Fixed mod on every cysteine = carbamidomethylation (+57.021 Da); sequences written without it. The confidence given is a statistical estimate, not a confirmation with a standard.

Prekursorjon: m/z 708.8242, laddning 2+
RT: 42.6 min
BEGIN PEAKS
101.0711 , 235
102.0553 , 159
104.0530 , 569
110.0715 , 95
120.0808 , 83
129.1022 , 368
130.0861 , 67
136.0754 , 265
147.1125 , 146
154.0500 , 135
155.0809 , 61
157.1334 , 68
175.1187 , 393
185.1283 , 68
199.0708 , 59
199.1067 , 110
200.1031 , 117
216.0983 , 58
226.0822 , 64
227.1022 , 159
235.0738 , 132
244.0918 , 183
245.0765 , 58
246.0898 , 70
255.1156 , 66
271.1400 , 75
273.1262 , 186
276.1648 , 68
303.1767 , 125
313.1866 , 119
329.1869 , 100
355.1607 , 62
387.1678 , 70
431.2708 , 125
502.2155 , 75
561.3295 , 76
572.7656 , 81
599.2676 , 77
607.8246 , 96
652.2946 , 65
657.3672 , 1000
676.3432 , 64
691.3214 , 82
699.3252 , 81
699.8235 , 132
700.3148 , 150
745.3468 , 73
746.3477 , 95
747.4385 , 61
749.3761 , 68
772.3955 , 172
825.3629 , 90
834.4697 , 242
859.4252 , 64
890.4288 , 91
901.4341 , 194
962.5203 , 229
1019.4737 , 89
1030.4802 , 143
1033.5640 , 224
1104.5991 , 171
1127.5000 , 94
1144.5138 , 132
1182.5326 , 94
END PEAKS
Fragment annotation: 175.1187 -> y1, 303.1767 -> y2, 431.2708 -> y3, 657.3672 -> y5, 329.1869 -> y5++, 772.3955 -> y6, 901.4341 -> y7, 1030.4802 -> y8, 1144.5138 -> y9, 572.7656 -> y9++, 273.1262 -> b2, 387.1678 -> b3, 1127.5000 -> y9-NH3, 255.1156 -> b2-H2O, 699.8235 -> p-H2O++, 700.3148 -> p-NH3++, 199.1067 -> PE-CO internal, 216.0983 -> NE-CO internal, 226.0822 -> NE-H2O internal, 227.1022 -> PE internal, 244.0918 -> NE internal, 245.0765 -> ED internal, 246.0898 -> MN internal, 101.0711 -> imm Q, 102.0553 -> imm E, 104.0530 -> imm M
Candidate peptides:
1. [Formyl]-IMNEEDPEKQR (confidence 80%)

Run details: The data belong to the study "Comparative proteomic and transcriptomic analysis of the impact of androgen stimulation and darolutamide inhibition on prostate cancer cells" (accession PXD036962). Organism of origin: Homo sapiens. Experimental condition: strain: VCaP; material: prostate cancer cell line. Protein cleavage by trypsin. Which instrument and fragmentation? Q Exactive Plus and HCD.